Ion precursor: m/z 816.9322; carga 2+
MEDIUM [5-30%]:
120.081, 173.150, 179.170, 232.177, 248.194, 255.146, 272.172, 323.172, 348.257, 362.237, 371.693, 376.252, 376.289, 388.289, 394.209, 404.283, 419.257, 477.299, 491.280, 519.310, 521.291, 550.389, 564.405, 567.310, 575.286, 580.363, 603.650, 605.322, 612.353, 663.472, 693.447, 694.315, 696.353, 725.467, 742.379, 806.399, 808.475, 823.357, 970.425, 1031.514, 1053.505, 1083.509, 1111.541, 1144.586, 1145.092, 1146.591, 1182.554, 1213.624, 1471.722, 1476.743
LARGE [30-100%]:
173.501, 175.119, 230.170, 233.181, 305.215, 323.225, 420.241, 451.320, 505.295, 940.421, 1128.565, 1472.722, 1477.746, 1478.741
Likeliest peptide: (tmtpro)-DFEEDLEK(tmtpro) (almost certain)
Mods: a TMTpro tag on the N-terminus and a TMTpro tag on K8; Calculated mass: 1631.8540 Da; Precursor error: -2.5 ppm; Bonds covered: 7 of 7; Order taken from the database: none
Fragment assignments: y1 at 451.320 | y2 at 580.363 | y3 at 693.447 | y4 at 808.475 | y7 at 1213.624 | b1 at 420.241 | b2 at 567.310 | b3 at 696.353 | b5 at 940.421 | b6 at 1053.505 | b7 at 1182.554 | F immonium at 120.081 | tag ion at 305.215

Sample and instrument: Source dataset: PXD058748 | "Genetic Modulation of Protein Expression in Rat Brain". The biological material was derived from Rattus norvegicus. The sample: material: whole brain. Enzyme: trypsin. Setup: Orbitrap Fusion, HCD.